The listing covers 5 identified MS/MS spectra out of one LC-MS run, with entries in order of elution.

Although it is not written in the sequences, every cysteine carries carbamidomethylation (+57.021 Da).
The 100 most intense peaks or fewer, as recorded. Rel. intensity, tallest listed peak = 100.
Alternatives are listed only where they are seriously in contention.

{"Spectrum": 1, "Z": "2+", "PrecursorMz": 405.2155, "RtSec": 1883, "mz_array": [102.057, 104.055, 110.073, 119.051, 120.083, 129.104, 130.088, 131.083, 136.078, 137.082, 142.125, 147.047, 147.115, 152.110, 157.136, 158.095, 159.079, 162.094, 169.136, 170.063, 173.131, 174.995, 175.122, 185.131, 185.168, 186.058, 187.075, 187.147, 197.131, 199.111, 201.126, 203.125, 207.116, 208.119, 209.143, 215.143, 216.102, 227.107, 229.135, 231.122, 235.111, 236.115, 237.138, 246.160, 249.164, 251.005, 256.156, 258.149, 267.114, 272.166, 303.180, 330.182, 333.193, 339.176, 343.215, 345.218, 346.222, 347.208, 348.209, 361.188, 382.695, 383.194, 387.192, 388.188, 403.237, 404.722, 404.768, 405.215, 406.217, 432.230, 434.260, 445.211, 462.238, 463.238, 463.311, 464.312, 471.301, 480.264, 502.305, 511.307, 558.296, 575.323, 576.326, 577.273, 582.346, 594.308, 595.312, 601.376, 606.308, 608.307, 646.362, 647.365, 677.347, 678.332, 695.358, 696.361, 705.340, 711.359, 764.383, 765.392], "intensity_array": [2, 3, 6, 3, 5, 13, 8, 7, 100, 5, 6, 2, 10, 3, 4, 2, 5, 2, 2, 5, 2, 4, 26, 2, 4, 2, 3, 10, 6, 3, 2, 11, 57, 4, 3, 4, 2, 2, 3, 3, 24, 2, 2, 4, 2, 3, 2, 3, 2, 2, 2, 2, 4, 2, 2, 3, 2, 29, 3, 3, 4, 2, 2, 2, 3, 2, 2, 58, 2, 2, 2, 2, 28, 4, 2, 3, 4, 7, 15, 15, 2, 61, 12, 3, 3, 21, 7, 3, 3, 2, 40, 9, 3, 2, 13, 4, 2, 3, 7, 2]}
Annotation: 175.122 (y1 +R), 246.160 (y2 +A), 347.208 (y3 +T), 462.238 (y4 +D), 575.323 (y5 +L), 646.362 (y6 +A), 235.111 (b2 +YA), 158.095 (y1-NH3), 229.135 (y2-NH3), 558.296 (y5-NH3), 330.182 (b3-H2O), 445.211 (b4-H2O), 207.116 (a2), 405.215 (precursor++), 157.136 (int AL-CO), 185.131 (int AL), 136.078 (Imm-Y), 137.082 (Imm-Y isotope), 208.119 (a2 isotope), 236.115 (b2 isotope), 348.209 (y3 isotope), 463.238 (y4 isotope), 576.326 (y5 isotope), 647.365 (y6 isotope)
Matches:
1. YALDTAR	90%
Cleavages seen: 6 of 6
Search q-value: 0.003

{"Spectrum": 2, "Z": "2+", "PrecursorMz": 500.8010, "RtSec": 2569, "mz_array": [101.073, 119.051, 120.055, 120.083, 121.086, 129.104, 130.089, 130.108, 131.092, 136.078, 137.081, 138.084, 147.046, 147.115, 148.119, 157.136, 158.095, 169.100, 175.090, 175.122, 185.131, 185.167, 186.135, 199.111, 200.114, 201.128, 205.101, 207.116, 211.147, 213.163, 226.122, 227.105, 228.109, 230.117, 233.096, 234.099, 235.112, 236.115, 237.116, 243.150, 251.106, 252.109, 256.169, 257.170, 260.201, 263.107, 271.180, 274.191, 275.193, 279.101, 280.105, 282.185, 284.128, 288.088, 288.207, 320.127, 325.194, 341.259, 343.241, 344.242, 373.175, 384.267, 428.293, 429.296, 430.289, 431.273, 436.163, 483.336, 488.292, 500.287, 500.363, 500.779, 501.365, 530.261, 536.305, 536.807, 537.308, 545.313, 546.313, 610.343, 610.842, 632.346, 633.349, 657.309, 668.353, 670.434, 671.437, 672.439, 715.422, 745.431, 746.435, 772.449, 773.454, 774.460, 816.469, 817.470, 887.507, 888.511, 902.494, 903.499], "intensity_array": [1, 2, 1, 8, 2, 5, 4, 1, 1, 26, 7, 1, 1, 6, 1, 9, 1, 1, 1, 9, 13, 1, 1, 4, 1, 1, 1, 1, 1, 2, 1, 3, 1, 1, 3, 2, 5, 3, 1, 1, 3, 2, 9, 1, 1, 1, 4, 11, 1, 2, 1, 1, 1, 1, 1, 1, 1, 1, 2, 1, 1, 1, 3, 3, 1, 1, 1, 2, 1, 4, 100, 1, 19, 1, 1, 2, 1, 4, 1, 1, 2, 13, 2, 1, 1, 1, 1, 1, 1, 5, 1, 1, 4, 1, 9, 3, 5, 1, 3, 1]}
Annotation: 175.122 (y1 +R), 274.191 (y2 +V), 488.292 (y4 +VD), 545.313 (y5 +G), 632.346 (y6 +S), 745.431 (y7 +L), 816.469 (y8 +A), 887.507 (y9 +A), 185.131 (b2 +IA), 256.169 (b3 +A), 158.095 (y1-NH3), 157.136 (a2), 186.135 (b2 isotope), 257.170 (b3 isotope), 275.193 (y2 isotope), 546.313 (y5 isotope), 633.349 (y6 isotope), 746.435 (y7 isotope), 817.470 (y8 isotope), 888.511 (y9 isotope)
Matches:
1. IAALSGVDVR	99%
Cleavages seen: 8 of 9
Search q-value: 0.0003

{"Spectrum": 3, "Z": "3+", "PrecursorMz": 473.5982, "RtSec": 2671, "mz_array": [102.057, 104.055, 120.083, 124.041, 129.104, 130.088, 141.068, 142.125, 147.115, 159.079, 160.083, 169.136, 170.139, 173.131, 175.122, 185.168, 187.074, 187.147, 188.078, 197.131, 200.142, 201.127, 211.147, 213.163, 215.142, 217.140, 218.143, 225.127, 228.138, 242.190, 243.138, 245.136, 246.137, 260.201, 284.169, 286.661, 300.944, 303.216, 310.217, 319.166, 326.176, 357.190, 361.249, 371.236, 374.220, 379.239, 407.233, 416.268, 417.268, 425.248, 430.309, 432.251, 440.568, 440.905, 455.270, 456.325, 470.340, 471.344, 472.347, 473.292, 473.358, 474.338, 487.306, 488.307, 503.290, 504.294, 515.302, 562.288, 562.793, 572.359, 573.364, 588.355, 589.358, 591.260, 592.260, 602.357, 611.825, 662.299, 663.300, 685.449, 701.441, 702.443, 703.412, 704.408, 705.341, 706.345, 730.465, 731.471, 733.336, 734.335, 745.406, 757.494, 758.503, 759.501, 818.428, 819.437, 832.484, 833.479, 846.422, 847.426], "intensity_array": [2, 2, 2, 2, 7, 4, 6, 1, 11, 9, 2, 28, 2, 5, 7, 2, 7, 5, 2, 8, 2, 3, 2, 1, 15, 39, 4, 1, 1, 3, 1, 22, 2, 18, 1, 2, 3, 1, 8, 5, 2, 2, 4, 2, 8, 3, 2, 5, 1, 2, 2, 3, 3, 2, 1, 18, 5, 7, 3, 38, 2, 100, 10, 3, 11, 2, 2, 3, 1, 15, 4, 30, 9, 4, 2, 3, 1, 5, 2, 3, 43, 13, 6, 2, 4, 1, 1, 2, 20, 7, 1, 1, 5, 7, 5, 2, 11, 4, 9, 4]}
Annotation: 175.122 (y1 +R), 416.268 (y4 +GIA), 572.359 (y6 +VG), 685.449 (y7 +I), 591.260 (b5), 662.299 (b6 +A), 733.336 (b7 +A), 846.422 (b8 +I), 705.341 (a7), 818.428 (a8), 120.083 (Imm-F), 417.268 (y4 isotope), 573.364 (y6 isotope), 592.260 (b5 isotope), 663.300 (b6 isotope), 706.345 (a7 isotope), 734.335 (b7 isotope), 819.437 (a8 isotope), 847.426 (b8 isotope)
Matches:
1. RFGDDAAIVGGIAR selected as M+1	90%
Cleavages seen: 6 of 13

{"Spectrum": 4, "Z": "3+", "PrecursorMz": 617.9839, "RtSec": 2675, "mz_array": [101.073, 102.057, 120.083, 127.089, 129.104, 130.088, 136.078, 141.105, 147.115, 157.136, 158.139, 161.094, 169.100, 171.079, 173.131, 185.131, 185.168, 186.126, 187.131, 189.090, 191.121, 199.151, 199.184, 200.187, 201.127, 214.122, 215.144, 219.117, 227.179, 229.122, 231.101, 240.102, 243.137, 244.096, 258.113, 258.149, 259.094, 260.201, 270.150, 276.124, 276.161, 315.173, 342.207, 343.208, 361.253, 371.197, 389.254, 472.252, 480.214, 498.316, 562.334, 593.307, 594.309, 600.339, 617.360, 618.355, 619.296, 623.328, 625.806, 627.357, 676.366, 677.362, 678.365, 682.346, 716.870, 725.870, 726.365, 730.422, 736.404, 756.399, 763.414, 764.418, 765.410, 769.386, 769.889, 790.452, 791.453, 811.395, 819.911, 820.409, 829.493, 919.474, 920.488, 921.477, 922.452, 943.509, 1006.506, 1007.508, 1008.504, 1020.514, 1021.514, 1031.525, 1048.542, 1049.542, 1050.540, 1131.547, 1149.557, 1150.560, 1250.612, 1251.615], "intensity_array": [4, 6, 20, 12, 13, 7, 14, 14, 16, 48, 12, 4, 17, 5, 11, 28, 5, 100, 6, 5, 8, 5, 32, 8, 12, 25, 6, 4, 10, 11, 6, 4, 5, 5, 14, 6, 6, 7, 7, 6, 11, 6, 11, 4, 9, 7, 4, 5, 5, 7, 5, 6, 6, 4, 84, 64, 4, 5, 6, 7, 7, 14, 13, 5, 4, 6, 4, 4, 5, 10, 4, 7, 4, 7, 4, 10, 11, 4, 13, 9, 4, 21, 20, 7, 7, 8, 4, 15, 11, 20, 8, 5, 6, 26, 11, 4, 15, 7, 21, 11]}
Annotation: 147.115 (y1 +K), 260.201 (y2 +L), 361.253 (y3 +T), 498.316 (y4 +H), 627.357 (y5 +E), 756.399 (y6 +E), 919.474 (y7 +Y), 1020.514 (y8 +T), 1149.557 (y9 +E), 1250.612 (y10 +T), 625.806 (y10++), 682.346 (y11++ +L), 725.870 (y12++ +S), 769.386 (y13++ +S), 819.911 (y14++ +T), 214.122 (b2 +NV), 315.173 (b3 +T), 129.104 (y1-H2O), 130.088 (y1-NH3), 1131.547 (y9-H2O), 716.870 (y12-H2O++), 811.395 (y14-NH3++), 186.126 (a2), 258.113 (int TSS-H2O), 276.124 (int TSS), 102.057 (Imm-E), 136.078 (Imm-Y), 187.131 (a2 isotope), 726.365 (y12++ isotope), 769.889 (y13++ isotope), 820.409 (y14++ isotope), 1021.514 (y8 isotope), 1150.560 (y9 isotope), 1251.615 (y10 isotope)
Matches:
1. NVTSSLTETYEEHTLK	90%
Cleavages seen: 14 of 15
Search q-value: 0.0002

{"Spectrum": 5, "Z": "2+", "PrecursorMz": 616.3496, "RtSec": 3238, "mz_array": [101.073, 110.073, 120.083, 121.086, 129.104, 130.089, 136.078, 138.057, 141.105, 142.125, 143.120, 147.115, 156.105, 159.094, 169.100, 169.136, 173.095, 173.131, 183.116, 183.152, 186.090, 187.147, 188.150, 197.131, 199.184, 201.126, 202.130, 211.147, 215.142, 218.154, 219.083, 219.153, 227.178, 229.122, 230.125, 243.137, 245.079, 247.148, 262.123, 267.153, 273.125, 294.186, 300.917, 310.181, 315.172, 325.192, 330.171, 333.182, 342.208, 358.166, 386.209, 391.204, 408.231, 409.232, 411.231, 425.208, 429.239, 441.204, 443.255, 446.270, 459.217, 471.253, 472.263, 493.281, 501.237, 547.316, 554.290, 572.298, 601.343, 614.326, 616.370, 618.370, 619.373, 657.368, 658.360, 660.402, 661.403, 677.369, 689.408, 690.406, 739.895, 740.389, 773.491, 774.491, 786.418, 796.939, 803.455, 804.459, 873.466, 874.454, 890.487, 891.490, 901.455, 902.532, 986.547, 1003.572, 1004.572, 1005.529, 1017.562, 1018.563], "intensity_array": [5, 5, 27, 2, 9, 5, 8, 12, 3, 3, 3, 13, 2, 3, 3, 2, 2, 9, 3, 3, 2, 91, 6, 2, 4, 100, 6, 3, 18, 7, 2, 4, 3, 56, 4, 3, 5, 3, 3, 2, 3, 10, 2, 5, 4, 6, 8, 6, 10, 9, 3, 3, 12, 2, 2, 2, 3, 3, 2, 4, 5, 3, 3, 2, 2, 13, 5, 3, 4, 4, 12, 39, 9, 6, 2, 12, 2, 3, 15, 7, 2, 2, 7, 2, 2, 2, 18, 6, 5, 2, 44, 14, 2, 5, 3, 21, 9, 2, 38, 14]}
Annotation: 147.115 (y1 +K), 218.154 (y2 +A), 333.182 (y3 +D), 446.270 (y4 +L), 547.316 (y5 +T), 660.402 (y6 +I), 773.491 (y7 +L), 902.532 (y8 +E), 1017.562 (y9 +D), 215.142 (b2 +TI), 330.171 (b3 +D), 459.217 (b4 +E), 572.298 (b5 +L), 129.104 (y1-H2O), 130.089 (y1-NH3), 201.126 (y2-NH3), 315.172 (y3-H2O), 429.239 (y4-NH3), 443.255 (y8-NH3++), 197.131 (b2-H2O), 441.204 (b4-H2O), 554.290 (b5-H2O), 187.147 (a2), 199.184 (int LI-CO), 227.178 (int LI), 243.137 (int EL), 245.079 (int DE), 358.166 (int IDE), 471.253 (int IDEL), 188.150 (a2 isotope), 202.130 (y2-NH3 isotope), 661.403 (y6 isotope), 774.491 (y7 isotope), 1018.563 (y9 isotope)
Matches:
1. TIDELITLDAK	99%
Cleavages seen: 9 of 10
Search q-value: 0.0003
Another precursor seems to contribute: DILSNAPINFK [z=2] - 229.122 (b2), 294.186 (y2), 342.208 (b3), 408.231 (y3), 614.326 (b6), 618.370 (y5), 689.408 (y6), 803.455 (y7), 890.487 (y8), 1003.572 (y9)

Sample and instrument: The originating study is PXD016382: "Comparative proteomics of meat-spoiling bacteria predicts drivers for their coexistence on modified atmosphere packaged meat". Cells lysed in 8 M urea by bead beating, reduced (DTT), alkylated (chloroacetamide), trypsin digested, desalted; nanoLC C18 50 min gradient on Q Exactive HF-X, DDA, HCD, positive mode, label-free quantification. The sample: material: bacterial cells; medium: meat simulation medium; time: exponential growth phase. The enzyme used for digestion was trypsin. Recorded with HCD fragmentation (instrument: Q Exactive HF-X).